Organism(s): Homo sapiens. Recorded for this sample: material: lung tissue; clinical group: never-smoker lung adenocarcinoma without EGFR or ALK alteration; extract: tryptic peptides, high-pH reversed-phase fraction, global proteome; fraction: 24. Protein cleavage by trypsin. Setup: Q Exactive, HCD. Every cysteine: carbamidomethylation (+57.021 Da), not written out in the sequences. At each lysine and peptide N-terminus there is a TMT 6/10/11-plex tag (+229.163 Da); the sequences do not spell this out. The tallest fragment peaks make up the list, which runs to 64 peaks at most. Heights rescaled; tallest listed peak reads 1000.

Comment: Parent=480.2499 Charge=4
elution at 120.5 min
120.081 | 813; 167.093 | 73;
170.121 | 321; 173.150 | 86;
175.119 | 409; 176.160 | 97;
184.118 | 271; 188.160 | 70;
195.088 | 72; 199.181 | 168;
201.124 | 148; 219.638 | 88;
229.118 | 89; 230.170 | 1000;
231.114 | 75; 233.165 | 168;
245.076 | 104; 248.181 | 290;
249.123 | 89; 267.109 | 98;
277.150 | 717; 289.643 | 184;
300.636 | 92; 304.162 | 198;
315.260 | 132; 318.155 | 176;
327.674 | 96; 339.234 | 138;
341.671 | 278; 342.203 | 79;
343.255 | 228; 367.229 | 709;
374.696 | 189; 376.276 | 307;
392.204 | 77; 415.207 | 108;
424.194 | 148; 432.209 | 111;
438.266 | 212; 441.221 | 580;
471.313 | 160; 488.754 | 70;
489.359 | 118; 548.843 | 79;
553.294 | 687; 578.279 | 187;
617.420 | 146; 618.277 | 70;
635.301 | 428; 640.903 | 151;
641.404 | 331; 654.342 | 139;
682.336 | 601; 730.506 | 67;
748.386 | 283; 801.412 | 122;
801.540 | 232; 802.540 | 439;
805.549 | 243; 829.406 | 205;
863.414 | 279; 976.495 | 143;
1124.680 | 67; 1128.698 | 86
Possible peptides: {"HADEFLLDLGHHER": "99%"}
Modifications: only the fixed ones
Calculated mass: 1916.9696 Da
Mass error: +0.5 ppm
Bonds covered: 13 of 13
Source protein: Alpha-(1,6)-fucosyltransferase (FUT8, Q9BYC5)
Protein positions: 148-161
Protein's organism: Homo sapiens
Residues whose order the peaks leave open: none
Peaks accounted for: 120.081 -> imm. F, 167.093 -> int. GH-28, 175.119 -> y1, 184.118 -> b1^2, 195.088 -> int. GH, 201.124 -> int. LD-28, 219.638 -> b2^2, 229.118 -> int. LD, 230.170 -> whole tag, 245.076 -> int. DE, 267.109 -> int. HE, 277.150 -> b3^2, 289.643 -> y4^2, 304.162 -> y2, 318.155 -> y5^2, 339.234 -> a1, 341.671 -> b4^2, 342.203 -> int. LLD, 367.229 -> b1, 374.696 -> y6^2, 415.207 -> b5^2, 424.194 -> y3-17, 432.209 -> y7^2, 438.266 -> b2, 441.221 -> y3, 488.754 -> y8^2, 553.294 -> b3, 578.279 -> y4, 618.277 -> y5-17, 635.301 -> y5, 654.342 -> a4, 682.336 -> b4, 748.386 -> y6, 801.412 -> a5, 829.406 -> b5, 863.414 -> y7, 976.495 -> y8